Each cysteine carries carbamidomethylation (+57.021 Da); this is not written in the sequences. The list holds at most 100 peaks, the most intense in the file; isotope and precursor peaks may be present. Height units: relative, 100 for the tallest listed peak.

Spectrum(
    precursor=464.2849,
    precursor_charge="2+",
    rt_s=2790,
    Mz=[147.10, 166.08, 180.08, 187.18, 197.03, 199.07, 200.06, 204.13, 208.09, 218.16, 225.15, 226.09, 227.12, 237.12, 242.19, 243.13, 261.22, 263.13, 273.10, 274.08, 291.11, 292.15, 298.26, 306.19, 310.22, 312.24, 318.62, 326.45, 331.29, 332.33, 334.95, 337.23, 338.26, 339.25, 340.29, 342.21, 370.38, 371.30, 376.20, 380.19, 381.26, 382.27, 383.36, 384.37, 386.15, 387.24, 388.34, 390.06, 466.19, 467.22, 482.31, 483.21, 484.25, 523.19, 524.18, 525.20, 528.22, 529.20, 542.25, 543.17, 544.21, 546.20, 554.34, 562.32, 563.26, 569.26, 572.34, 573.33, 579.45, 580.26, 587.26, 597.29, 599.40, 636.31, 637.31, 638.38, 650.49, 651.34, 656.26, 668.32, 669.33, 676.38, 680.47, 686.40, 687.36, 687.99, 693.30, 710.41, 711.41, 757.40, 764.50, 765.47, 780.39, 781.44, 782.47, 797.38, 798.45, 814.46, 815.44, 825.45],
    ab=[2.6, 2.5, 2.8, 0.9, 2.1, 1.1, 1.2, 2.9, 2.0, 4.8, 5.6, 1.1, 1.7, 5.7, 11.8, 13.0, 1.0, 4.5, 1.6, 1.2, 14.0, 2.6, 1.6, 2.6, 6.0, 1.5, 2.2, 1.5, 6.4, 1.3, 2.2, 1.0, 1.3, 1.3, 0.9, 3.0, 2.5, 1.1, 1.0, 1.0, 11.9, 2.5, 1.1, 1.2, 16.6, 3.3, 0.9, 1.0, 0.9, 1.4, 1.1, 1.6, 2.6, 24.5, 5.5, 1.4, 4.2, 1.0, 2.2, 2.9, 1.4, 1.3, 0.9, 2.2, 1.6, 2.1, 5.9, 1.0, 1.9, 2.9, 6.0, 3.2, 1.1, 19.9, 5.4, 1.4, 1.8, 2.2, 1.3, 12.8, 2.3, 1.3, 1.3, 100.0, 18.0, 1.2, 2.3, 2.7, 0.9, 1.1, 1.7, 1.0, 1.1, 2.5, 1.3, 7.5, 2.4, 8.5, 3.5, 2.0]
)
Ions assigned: y1 (147.10), y2 (218.16), b2-NH3 (225.15), b2 (242.19), y3 (331.29), b4 (484.25), y5 (572.34), y5 iso1 (573.33), b5-NH3 (580.26), b5 (597.29), y6 (686.40), y6 iso1 (687.36), b6-NH3 (693.30), b6 (710.41), b6 iso1 (711.41), b7 (781.44), b7 iso1 (782.47), y7 (814.46), y7 iso1 (815.44)
Assignment: IQNQILAK
How sure: high, 99%
Not ruled out: none
Modified residues: none | Theoretical neutral mass: 926.5549 Da | Share of listed intensity explained: 41% | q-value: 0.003 | Protein: Adventurous gliding motility protein U (agmU, Q6MMZ1) | Position in protein: 764-771 | Observed mass: 926.555 Da

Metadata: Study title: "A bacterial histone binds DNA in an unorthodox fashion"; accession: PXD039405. Experimental condition: organism: Bdellovibrio bacteriovorus; material: cells; extract: sucrose gradient top fraction (soluble cytosolic proteins); method: LTQ Orbitrap Velos, CID, 120 min stepped gradient. Enzyme: trypsin. MS2 fragmentation method: CID. Fragment tolerance: 0.5 m/z.